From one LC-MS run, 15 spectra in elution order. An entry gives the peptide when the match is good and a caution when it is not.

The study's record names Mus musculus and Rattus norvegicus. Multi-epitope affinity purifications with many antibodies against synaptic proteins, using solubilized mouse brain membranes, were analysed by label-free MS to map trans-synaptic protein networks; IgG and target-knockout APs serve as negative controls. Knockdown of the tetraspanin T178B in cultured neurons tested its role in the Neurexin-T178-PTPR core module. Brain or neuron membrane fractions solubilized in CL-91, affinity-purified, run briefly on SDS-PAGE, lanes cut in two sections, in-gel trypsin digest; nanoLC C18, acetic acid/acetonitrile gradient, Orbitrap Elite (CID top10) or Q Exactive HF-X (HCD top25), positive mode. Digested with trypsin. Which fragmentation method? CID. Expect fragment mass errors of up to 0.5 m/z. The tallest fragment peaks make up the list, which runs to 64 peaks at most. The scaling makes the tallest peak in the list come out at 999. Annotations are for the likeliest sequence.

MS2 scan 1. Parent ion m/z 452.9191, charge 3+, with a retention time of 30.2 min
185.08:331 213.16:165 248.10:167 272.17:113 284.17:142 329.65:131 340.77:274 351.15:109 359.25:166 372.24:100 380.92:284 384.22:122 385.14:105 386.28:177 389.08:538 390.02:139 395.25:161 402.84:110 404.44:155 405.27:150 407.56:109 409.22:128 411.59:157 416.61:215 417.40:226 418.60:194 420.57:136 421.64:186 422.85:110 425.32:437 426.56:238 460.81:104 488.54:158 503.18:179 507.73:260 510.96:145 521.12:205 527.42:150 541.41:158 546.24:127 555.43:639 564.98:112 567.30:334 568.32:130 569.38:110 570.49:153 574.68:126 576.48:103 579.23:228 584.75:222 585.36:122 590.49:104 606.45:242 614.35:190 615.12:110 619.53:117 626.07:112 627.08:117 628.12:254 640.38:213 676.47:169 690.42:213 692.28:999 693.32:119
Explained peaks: 389.08 y3 +TLR, 676.47 y6 +STV, 395.25 y7²⁺ +L, 351.15 b3 +GRH, 567.30 b5 +SE, 340.77 b6²⁺ +L, 384.22 b7²⁺ +S, 390.02 y3 isotope, 568.32 b5 isotope
Interpretation: GRHSELSTVTLR via the M+1 peak
Assignment confidence: high
Other candidates: none
Modified residues: none
Measured neutral mass: 1355.735 Da (M+1 peak)
Residues the ladder does not order: G1-H3, S4-E5, T8-V9, T10-R12

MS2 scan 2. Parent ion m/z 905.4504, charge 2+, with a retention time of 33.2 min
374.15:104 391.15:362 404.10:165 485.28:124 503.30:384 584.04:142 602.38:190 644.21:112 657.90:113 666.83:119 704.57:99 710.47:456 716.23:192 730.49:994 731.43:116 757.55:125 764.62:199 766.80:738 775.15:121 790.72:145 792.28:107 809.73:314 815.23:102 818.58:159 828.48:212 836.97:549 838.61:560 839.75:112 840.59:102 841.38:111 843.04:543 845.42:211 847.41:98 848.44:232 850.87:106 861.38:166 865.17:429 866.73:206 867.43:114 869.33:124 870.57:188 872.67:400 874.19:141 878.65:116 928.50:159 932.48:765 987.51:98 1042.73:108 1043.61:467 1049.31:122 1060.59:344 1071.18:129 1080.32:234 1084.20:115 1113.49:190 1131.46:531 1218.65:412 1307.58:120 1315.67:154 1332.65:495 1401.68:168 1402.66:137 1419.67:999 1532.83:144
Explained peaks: 404.10 y3 +KEK, 503.30 y4 +V, 602.38 y5 +V, 730.49 y7 +GA, 845.42 y8 +N(deam), 932.48 y9 +S, 1060.59 y10 +Q, 1131.46 y11 +A, 1218.65 y12 +S, 1332.65 y13 +N, 666.83 y13²⁺, 1419.67 y14 +S, 710.47 y14²⁺, 1532.83 y15 +I, 766.80 y15²⁺, 848.44 y16²⁺ +Y, 391.15 b3 +NYI, 1080.32 b10, 1307.58 b13 +GAV, 485.28 y4-H2O, 1315.67 y13-NH3, 1401.68 y14-H2O, 374.15 b3-NH3, 861.38 b8-NH3, 731.43 y7 isotope
Interpretation: NYISNSAQSN(deam)GAVVKEK
Assignment confidence: very high
Other candidates: none
Modified residues: deamidation on N10
Measured neutral mass: 1808.886 Da
Residues the ladder does not order: G11-A12, K15-K17

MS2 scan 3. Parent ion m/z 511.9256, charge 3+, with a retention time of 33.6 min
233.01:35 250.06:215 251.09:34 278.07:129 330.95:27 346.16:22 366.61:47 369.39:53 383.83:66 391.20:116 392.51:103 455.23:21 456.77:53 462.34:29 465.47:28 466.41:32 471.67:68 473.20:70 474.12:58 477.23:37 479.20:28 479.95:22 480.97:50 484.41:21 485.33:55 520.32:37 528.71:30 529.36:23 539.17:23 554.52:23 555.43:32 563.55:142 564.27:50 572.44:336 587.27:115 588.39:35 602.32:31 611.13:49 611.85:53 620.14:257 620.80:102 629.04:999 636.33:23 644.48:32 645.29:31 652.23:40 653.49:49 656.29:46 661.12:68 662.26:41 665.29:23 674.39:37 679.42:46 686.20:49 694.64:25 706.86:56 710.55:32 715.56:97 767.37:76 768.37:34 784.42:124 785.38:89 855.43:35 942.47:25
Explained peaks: 473.20 y5, 587.27 y6 +N, 656.29 y7 +S(-h2o), 784.42 y8 +Q, 392.51 y8²⁺, 855.43 y9 +A, 942.47 y10 +S, 471.67 y10²⁺, 528.71 y11²⁺ +N, 572.44 y12²⁺ +S, 629.04 y13²⁺ +I, 278.07 b2 +NY, 391.20 b3 +I, 455.23 y5-H2O, 250.06 a2, 620.14 y13-H2O²⁺ or y13-NH3²⁺, 588.39 y6 isotope
Interpretation: NYISNSAQS(-h2o)NGAVVK
Assignment confidence: moderate
Other candidates: none
Measured neutral mass: 1532.755 Da

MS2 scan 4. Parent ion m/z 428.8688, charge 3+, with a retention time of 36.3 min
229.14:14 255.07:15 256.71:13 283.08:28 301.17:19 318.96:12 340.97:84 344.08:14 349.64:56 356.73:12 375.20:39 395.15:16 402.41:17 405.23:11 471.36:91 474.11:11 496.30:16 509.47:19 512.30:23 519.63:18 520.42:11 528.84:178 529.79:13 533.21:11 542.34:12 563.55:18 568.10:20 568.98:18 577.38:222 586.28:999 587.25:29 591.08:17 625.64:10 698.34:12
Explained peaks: 375.20 y3 +TVR, 512.30 y4 +H, 349.64 y5²⁺ +W, 471.36 y7²⁺ +NE, 528.84 y8²⁺ +D, 586.28 y9²⁺ +N(deam), 587.25 b5, 340.97 y5-H2O²⁺, 577.38 y9-H2O²⁺
Interpretation: LN(deam)DNEWHTVR
Assignment confidence: very high
Other candidates: none
Modified residues: deamidation on N2
Measured neutral mass: 1283.585 Da
Residues the ladder does not order: N4-E5, T8-R10

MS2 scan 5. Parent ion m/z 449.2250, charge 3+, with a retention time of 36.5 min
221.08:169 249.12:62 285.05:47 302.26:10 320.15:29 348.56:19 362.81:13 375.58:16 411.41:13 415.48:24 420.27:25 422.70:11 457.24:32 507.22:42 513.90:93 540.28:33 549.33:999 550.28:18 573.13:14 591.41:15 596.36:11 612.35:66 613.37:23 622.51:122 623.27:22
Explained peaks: 507.22 y5, 457.24 y8²⁺ +YKN(deam), 513.90 y9²⁺ +L, 549.33 y10²⁺ +A, 249.12 b2 +TF, 320.15 b3 +A, 420.27 b7²⁺, 540.28 y10-H2O²⁺, 221.08 a2, 622.51 y11²⁺ or y6
Interpretation: TFALYKN(deam)GSSEK
Assignment confidence: very high
Other candidates: none
Modified residues: deamidation on N7
Measured neutral mass: 1344.653 Da
Residues the ladder does not order: T1-F2, Y5-N7, G8-K12

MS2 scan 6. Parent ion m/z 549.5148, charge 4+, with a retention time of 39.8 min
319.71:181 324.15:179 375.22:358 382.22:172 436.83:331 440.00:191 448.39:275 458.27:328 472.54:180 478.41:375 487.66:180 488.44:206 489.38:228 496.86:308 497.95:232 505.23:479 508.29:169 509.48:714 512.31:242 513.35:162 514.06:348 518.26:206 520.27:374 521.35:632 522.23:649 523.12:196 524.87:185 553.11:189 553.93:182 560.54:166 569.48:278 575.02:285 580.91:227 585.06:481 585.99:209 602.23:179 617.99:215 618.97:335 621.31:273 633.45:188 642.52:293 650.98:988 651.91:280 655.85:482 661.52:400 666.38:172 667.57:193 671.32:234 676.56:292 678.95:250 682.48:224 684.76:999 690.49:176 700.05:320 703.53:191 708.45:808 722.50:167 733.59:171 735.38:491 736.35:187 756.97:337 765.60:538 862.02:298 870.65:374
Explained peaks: 375.22 y3 +ISR, 522.23 y4 +M(ox), 621.31 y5 +V, 735.38 y6 +N, 650.98 y10²⁺, 708.45 y11²⁺ +D, 765.60 y12²⁺ +N, 870.65 y14²⁺ +PL, 661.52 y16³⁺ +NK, 553.11 b6, 666.38 b7 +L, 448.39 b9²⁺ +ND, 505.23 b10²⁺ +N, 569.48 b11²⁺ +Q, 523.12 y4 isotope, 736.35 y6 isotope
Interpretation: GS(-h2o)SNKPLNDNQWHNVM(ox)ISR
Assignment confidence: low
Other candidates: GSS(-h2o)NKPLNDNQWHNVM(ox)ISR - low
The doubt is over which residue is modified.
Measured neutral mass: 2194.030 Da

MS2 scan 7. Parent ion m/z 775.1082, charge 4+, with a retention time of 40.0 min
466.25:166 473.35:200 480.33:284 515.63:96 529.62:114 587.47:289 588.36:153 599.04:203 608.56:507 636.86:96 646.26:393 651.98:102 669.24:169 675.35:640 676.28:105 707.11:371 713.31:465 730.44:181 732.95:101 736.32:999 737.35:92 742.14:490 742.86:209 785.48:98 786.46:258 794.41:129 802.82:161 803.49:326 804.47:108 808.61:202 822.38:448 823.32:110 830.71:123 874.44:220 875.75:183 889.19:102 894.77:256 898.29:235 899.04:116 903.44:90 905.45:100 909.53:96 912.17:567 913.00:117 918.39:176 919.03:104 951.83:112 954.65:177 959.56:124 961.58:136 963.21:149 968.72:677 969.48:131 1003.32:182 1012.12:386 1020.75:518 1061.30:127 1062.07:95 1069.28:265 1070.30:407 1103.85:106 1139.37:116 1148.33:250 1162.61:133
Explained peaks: 473.35 y5, 675.35 y7 +SN(deam), 803.49 y8 +Q, 874.44 y9 +A, 961.58 y10 +S, 1162.61 y12 +SN, 963.21 y18²⁺, 1020.75 y19²⁺ +D, 1070.30 y20²⁺ +V, 822.38 b7, 480.33 b8²⁺ +H, 587.47 b10²⁺ +VD, 651.98 b11²⁺ +E, 830.71 b14²⁺ +SRN, 912.17 b15²⁺ +Y, 608.56 b15³⁺, 968.72 b16²⁺ +I, 646.26 b16³⁺, 1012.12 b17²⁺ +S, 1069.28 b18²⁺ +N, 713.31 b18³⁺, 742.14 b19³⁺ +S, 1148.33 b20²⁺ +A, 786.46 y8-NH3, 959.56 b8 or b16-H2O²⁺, 676.28 y7 isotope, 804.47 y8 isotope, 823.32 b7 isotope
Interpretation: NRDEGSYHVDESRNYISNSAQSN(deam)GAVVK
Assignment confidence: very high
Other candidates: none
Modified residues: deamidation on N23
Measured neutral mass: 3096.404 Da
Residues the ladder does not order: N1-Y7, S12-N14, S22-N23, G24-K28

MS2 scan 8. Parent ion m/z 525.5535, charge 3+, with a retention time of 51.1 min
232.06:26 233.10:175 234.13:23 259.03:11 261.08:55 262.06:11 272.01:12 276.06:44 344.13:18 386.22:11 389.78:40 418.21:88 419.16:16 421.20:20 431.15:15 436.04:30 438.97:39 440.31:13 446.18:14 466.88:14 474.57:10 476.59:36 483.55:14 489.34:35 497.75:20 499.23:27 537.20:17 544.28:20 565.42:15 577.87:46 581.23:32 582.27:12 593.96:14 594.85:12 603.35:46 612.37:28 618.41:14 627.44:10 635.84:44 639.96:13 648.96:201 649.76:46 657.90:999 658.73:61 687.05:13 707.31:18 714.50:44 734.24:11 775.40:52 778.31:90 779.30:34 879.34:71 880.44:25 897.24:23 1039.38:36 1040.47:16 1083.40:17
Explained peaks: none
Interpretation: no reliable match
Measured neutral mass: 1573.639 Da

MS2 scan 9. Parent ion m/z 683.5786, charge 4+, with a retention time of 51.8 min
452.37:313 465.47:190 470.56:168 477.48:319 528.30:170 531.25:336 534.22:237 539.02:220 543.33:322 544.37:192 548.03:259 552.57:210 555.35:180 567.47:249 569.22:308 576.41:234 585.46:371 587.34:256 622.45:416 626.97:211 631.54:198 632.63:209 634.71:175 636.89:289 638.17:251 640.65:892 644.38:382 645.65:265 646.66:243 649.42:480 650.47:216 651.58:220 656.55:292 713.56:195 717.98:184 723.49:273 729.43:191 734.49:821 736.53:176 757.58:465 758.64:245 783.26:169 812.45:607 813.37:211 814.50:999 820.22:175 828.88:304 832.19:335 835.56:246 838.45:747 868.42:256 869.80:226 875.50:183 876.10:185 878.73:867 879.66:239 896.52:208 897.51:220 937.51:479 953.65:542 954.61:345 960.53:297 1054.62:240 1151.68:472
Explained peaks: 569.22 y5, 868.42 y8 +GEI, 1054.62 y10 +SV, 585.46 y11²⁺ +N(deam), 649.42 y12²⁺ +Q, 734.49 y14²⁺ +VA, 814.50 y15²⁺ +C(cam), 543.33 y15³⁺, 878.73 y16²⁺ +E, 960.53 y17²⁺ +Y, 812.45 b7, 717.98 b12²⁺, 813.37 b7 isotope
Interpretation: TPRDENVYEC(cam)VAQN(deam)SVGEITIHAK
Assignment confidence: moderate
Other candidates: TPRDENVYEC(cam)VAQ(deam)NSVGEITIHAK - very low
The doubt is over which residue is modified.
Source protein: Receptor-type tyrosine-protein phosphatase S (Ptprs, B0V2N1)
Measured neutral mass: 2730.285 Da

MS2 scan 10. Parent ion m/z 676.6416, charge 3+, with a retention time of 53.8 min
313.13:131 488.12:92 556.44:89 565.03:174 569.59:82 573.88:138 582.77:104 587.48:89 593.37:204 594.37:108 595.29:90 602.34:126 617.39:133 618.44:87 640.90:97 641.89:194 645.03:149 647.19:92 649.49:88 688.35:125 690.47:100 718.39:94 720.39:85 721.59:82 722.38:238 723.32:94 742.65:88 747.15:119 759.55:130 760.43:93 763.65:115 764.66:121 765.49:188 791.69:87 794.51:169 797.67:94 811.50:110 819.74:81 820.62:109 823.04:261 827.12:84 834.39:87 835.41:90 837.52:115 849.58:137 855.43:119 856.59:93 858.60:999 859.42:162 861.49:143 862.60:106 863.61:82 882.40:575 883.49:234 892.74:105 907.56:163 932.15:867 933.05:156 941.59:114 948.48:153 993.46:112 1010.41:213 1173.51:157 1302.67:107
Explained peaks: 593.37 y5, 722.38 y6 +E, 882.40 y7 +C(cam), 1010.41 y8 +Q, 1173.51 y9 +Y, 587.48 y9²⁺, 1302.67 y10 +E, 765.49 y12²⁺ +KV, 823.04 y13²⁺ +D, 858.60 y14²⁺ +A, 932.15 y15²⁺ +F, 313.13 b2 +(fo)-HF, 855.43 b7, 573.88 b9²⁺ +YQ, 718.39 b11²⁺ +C(cam)E, 747.15 b12²⁺ +G, 820.62 b13²⁺ +F, 941.59 b15²⁺ +LE, 993.46 y8-NH3, 811.50 b13-H2O²⁺, 723.32 y6 isotope, 883.49 y7 isotope
Interpretation: (fo)-HFADKVEYQC(cam)EGFLEK
Assignment confidence: moderate
Other candidates: none
Measured neutral mass: 2026.903 Da

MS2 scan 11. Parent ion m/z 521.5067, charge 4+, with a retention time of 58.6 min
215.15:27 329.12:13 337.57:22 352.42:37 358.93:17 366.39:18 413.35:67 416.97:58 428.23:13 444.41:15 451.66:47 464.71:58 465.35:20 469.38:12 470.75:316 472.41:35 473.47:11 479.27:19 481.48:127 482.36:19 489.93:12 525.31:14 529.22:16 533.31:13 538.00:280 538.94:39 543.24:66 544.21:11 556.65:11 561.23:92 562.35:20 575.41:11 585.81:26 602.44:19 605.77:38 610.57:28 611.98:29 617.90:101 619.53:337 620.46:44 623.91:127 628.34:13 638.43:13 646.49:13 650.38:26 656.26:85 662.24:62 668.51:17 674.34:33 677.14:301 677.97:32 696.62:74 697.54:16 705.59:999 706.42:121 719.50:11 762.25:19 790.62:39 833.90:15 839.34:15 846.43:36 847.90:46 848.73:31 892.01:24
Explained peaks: none
Interpretation: unknown
Measured neutral mass: 2081.998 Da

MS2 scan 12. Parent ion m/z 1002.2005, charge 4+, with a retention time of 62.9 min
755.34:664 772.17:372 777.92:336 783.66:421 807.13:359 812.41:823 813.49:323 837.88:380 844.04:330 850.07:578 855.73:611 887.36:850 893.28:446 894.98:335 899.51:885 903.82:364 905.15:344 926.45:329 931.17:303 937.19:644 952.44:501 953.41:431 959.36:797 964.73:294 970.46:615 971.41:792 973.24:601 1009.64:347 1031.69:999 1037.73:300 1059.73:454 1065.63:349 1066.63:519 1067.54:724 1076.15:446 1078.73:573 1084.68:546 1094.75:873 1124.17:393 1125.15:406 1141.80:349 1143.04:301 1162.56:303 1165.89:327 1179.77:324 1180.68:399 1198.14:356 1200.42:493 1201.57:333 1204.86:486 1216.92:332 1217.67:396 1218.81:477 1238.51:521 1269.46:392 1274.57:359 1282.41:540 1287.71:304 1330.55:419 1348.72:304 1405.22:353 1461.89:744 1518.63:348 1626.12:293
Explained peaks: 755.34 y6, 812.41 y7 +G, 970.46 y9 +GT, 952.44 y17²⁺, 1274.57 b22²⁺, 1626.12 b29²⁺, 813.49 y7 isotope
Interpretation: QMTPGTQEFYVDYKPTNTETSEM(ox)LLNGTGPC(cam)TYSK via the M+1 peak
Assignment confidence: low
Other candidates: QM(ox)TPGTQEFYVDYKPTNTETSEMLLNGTGPC(cam)TYSK via the M+1 peak - very low; QMTP(ox)GTQEFYVDYKPTNTETSEMLLNGTGPC(cam)TYSK via the M+1 peak - very low
The doubt is over which residue is modified.
Measured neutral mass: 4004.773 Da (M+1 peak)

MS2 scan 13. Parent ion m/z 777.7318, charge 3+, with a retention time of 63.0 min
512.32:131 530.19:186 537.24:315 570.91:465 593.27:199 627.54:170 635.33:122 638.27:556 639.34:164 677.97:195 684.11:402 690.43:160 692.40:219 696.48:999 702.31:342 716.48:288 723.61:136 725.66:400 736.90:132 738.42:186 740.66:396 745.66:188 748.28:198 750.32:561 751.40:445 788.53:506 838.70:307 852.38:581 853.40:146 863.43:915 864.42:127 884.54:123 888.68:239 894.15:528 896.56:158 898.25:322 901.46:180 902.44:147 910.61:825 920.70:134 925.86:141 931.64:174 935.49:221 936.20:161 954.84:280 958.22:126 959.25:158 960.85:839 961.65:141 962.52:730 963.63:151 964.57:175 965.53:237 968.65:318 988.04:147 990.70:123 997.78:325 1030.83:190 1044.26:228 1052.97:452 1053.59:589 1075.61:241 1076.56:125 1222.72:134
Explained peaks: 537.24 y4, 638.27 y5 +T, 852.38 y7 +TL, 965.53 y8 +L, 788.53 y14²⁺, 910.61 y16²⁺ +PF, 960.85 y17²⁺ +T, 1052.97 y19²⁺ +PS, 512.32 b5, 684.11 b13²⁺, 740.66 b14²⁺ +L, 898.25 b17²⁺ +TLT, 738.42 b7-H2O, 964.57 b9-NH3, 838.70 b16-H2O²⁺, 639.34 y5 isotope
Interpretation: IIPSTPFPQEGQALTLTC(pam)ESK
Assignment confidence: moderate
Other candidates: none
Measured neutral mass: 2330.174 Da

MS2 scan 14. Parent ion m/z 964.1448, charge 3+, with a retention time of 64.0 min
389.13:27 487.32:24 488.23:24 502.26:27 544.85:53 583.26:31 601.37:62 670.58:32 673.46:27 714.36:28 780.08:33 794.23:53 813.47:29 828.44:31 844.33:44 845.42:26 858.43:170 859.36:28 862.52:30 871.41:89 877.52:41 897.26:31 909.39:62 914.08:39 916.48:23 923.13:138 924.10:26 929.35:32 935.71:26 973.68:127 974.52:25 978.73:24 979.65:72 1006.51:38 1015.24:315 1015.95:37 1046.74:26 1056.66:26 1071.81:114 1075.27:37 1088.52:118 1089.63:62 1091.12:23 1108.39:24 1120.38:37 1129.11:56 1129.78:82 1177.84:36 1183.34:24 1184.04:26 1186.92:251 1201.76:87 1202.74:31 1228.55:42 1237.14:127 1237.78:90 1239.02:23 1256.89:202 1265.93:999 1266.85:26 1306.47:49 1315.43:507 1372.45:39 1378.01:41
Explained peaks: 673.46 y5, 973.68 y8 +DGK, 1088.52 y9 +N(deam), 1201.76 y10 +I, 923.13 y16²⁺, 979.65 y17²⁺ +I, 1015.24 y18²⁺ +A, 1071.81 y19²⁺ +I, 1129.11 y20²⁺ +D, 1186.92 y21²⁺ +D, 1237.14 y22²⁺ +T, 1265.93 y23²⁺ +G, 1315.43 y24²⁺ +V, 1372.45 y25²⁺ +N, 862.52 b8, 1046.74 b10 +AI, 1256.89 y23-H2O²⁺, 871.41 y24-H2O³⁺, 502.26 b5-NH3, 916.48 b9-NH3, 858.43 y7 or y15²⁺, 974.52 y8 isotope, 1089.63 y9 isotope, 1202.74 y10 isotope
Interpretation: FNVGTDDIAIEESNAIIN(deam)DGKYHVVR
Assignment confidence: moderate
Other candidates: none
Measured neutral mass: 2889.413 Da

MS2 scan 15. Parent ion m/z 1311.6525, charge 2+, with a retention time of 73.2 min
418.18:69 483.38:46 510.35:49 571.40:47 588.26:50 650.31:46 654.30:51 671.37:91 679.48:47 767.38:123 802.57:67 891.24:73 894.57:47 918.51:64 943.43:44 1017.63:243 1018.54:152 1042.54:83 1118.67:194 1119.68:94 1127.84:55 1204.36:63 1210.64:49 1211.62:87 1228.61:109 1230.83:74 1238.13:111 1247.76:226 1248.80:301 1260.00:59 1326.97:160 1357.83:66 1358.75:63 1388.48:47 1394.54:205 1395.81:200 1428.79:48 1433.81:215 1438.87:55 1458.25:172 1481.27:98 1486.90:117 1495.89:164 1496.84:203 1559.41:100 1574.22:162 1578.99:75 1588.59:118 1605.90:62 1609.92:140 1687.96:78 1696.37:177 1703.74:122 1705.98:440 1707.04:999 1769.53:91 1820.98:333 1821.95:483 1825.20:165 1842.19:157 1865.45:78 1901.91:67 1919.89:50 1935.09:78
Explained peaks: 1017.63 y9, 1118.67 y10 +T, 1247.76 y11 +E, 1495.89 y13 +TF, 1705.98 y15 +PI, 1820.98 y16 +D, 418.18 b3 +C(cam)E(me)N, 588.26 b5 +VA, 802.57 b7 +TL, 1228.61 b11, 1605.90 b14 +FET, 1230.83 y11-NH3, 1687.96 y15-H2O, 571.40 b5-NH3, 671.37 b6-H2O, 1210.64 b11-H2O, 1211.62 b11-NH3, 1357.83 b12-H2O, 1901.91 b17-NH3, 1018.54 y9 isotope, 1119.68 y10 isotope
Interpretation: C(cam)E(me)NVATLDPITFETPESFISLPK
Assignment confidence: low
Other candidates: none
Measured neutral mass: 2621.290 Da